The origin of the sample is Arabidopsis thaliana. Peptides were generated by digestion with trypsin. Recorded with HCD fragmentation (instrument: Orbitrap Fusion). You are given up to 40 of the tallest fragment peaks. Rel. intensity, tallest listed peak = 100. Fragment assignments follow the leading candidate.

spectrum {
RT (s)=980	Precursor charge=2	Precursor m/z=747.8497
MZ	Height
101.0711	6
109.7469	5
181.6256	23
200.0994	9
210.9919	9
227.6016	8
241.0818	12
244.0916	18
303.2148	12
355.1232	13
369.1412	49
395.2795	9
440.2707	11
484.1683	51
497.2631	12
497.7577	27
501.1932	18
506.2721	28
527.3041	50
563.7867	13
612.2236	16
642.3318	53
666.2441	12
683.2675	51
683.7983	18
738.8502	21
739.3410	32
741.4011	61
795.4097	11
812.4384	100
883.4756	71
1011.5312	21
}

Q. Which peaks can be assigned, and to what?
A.
101.0711,imm Q
241.0818,b_2
244.0916,internal-QD
303.2148,y_2
369.1412,b_3
440.2707,y_3
484.1683,b_4
497.2631,y_9-H2O++
497.7577,y_9-NH3++
501.1932,internal-EQDQ
506.2721,y_9++
527.3041,y_4
563.7867,y_10++
612.2236,b_5
642.3318,y_5
666.2441,b_6-NH3
683.2675,b_6
738.8502,p-H2O++
739.3410,p-NH3++
741.4011,y_6
795.4097,y_7-NH3
812.4384,y_7
883.4756,y_8
1011.5312,y_9

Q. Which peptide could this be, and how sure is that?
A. [-17.0265]-QEQDQAAVDSHRK
P(correct): 99%

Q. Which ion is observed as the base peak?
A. Peak at m/z 812.4384, assigned y_7: the last 7 residues (AVDSHRK), charge 1+.

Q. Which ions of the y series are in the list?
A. y2, y3, y4, y5, y6, y7, y8, y9 and y10.

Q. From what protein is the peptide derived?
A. 3-ketoacyl-CoA thiolase 2, peroxisomal (PED1, Q56WD9), residues 212 to 224.

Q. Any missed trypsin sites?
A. Number missed: 1, directly after R12.